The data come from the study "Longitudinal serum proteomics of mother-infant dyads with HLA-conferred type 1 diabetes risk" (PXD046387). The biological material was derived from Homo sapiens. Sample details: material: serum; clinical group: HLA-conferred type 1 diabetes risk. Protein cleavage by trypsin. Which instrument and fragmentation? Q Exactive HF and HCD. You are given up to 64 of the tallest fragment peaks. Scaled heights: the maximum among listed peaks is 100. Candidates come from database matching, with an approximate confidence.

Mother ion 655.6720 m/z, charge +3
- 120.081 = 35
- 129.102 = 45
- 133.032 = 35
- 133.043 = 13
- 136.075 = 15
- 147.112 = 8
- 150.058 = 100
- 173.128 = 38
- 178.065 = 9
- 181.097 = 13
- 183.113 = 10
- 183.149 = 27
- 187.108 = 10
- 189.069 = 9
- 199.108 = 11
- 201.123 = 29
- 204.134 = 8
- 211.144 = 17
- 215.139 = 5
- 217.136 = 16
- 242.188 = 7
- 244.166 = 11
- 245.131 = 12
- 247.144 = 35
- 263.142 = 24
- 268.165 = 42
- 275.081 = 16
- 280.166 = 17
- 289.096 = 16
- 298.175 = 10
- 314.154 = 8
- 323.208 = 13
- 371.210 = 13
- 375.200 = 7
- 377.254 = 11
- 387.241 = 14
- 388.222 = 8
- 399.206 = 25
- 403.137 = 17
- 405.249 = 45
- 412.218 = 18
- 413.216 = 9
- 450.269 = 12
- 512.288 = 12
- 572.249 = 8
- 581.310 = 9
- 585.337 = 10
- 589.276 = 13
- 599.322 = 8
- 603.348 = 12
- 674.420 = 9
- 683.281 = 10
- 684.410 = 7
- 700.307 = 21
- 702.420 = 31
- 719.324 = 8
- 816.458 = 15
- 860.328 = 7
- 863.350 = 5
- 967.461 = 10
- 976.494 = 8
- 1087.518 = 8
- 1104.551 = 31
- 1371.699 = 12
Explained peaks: 150.058: y1 +M; 263.142: y2 +L; 242.188: b2 +KI; 405.249: b3 +Y; 603.348: b5 +PT; 702.420: b6 +V; 816.458: b7 +N; 976.494: b8 +C[+57.0215]; 1104.551: b9 +Q; 1371.699: b12 +PLG; 245.131: y2-H2O; 387.241: b3-H2O; 388.222: b3-NH3; 585.337: b5-H2O; 684.410: b6-H2O; 1087.518: b9-NH3; 377.254: a3; 674.420: a6; 268.165: internal PLG; 280.166: internal PTV-H2O; 298.175: internal PTV; 399.206: internal PLGM; 403.137: internal NC[+57.0215]Q; 412.218: internal PTVN; 512.288: internal PLGMI; 572.249: internal PTVNC[+57.0215]; 599.322: internal PLGMIS; 700.307: internal PTVNC[+57.0215]Q; 133.043: imm. C(cam); 136.075: imm. Y
Match: KIYPTVNC[+57.0215]QPLGMISLM
Posterior probability: 99%
Elemental formula: C87H145N21O24S3; Calculated mass: 1963.9933 Da; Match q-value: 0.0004; Protein: Kininogen-1 (KNG1, P01042); Taxon: Homo sapiens; Measured neutral mass: 1963.994 Da; Peptide ends: one end was not made by the enzyme; Stretches of unproven order: K1-I2, P4-T5, P10-G12, M13-S15